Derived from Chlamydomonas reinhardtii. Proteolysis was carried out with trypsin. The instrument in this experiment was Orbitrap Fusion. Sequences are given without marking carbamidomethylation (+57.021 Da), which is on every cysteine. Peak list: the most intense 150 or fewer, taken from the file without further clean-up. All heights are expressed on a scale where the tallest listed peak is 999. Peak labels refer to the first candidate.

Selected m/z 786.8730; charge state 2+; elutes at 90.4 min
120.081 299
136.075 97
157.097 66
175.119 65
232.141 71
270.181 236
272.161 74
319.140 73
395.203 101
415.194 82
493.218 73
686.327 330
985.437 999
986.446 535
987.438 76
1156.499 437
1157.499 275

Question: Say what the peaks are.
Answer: [(120.081, "F immonium"), (136.075, "Y immonium"), (157.097, "b2"), (175.119, "y1"), (232.141, "y2"), (270.181, "b3"), (319.140, "internal FGN"), (395.203, "y3"), (493.218, "y8 2+"), (686.327, "y5"), (985.437, "y8"), (986.446, "y8 isotope"), (1156.499, "y10"), (1157.499, "y10 isotope")]

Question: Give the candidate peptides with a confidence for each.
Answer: VGLFGNPSDQYYGR [near certain]